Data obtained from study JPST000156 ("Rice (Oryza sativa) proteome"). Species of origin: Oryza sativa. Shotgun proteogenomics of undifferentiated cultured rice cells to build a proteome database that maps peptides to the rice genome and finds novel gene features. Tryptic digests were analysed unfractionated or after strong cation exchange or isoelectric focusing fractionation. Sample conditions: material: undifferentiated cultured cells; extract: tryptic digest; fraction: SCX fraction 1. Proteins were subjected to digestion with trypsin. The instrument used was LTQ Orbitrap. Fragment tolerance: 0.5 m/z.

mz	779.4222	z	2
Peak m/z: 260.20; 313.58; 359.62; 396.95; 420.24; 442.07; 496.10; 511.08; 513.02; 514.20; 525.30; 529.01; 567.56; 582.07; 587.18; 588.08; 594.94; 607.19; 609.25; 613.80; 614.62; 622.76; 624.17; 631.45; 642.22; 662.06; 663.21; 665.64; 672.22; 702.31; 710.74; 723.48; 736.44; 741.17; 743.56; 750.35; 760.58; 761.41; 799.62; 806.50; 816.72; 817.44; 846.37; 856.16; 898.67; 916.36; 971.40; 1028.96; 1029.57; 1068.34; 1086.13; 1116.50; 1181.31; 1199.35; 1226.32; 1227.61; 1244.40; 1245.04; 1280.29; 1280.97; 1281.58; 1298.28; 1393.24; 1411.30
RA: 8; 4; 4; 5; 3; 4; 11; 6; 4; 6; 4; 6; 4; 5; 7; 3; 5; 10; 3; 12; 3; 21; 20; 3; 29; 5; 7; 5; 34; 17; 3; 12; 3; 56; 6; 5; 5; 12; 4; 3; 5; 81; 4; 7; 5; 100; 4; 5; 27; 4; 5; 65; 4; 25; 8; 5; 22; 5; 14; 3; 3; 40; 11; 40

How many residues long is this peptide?
Number of residues: 14.

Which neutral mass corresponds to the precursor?
The value is 1556.830 Da, the product of (m/z − 1.00728) and 2.

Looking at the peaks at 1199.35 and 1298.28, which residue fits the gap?
The observed gap, 98.93, agrees with the residue mass of valine (V), 99.07.

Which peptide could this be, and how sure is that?
#1 DVVQSLVDDDLVLK	0.99

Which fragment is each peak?
y8 916.36
y7 817.44
y10 1116.50
b7 741.17
b12 1298.28
y12++ 672.22
b6 642.22
y9 1029.57
b11 1199.35
y11 1244.40
y11++ 622.76
b6-H2O 624.17
y6 702.31
y11-H2O++ 613.80
y2 260.20
y5 587.18
b8 856.16
b5 529.01
b5-H2O 511.08
y11-NH3 1227.61
b4 442.07
b9 971.40
b10-H2O 1068.34
b11-H2O 1181.31
y5 isotope 588.08
b12-NH3 1281.58

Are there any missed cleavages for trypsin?
Missed cleavages: none.

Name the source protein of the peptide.
Meiotic nuclear division protein 1 homolog (Os09g0280600, Q0J2Y5), residues 48 to 61.